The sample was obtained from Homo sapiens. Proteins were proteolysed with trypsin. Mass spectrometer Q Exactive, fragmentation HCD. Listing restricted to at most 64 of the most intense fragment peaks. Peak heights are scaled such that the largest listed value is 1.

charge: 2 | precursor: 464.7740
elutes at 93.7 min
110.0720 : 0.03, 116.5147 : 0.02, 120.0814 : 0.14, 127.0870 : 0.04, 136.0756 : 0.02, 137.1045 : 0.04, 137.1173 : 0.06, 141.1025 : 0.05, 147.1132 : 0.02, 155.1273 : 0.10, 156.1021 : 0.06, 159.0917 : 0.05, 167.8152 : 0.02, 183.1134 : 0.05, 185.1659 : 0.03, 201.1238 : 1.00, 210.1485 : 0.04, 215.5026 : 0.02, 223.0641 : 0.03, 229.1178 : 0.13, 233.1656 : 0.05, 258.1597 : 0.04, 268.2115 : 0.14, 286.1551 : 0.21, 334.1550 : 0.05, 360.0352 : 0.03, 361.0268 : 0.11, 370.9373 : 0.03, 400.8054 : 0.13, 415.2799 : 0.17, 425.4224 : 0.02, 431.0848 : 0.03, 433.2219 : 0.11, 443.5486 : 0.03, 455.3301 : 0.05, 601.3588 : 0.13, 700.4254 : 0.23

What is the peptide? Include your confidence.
{"DIVWFLK[+8.0142]": "confident"}

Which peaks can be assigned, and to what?
155.1273 [y1 +K[+8.0142]] | 268.2115 [y2 +L] | 415.2799 [y3 +F] | 601.3588 [y4 +W] | 700.4254 [y5 +V] | 229.1178 [b2 +DI] | 137.1173 [y1-H2O] | 201.1238 [a2] | 258.1597 [VW-CO internal] | 286.1551 [VW internal] | 334.1550 [WF internal] | 433.2219 [VWF internal] | 120.0814 [immonium F] | 159.0917 [immonium W]

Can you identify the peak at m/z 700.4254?
At m/z 700.4254: y5, corresponding to the last 5 residues (VWFLK), charge 1+.

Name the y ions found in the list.
y1, y2, y3, y4 and y5.

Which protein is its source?
Exportin-4 (XPO4, Q9C0E2), residues 637 to 643.

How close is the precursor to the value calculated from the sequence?
Calculation gives m/z 464.7727, hence an error of +2.7 ppm.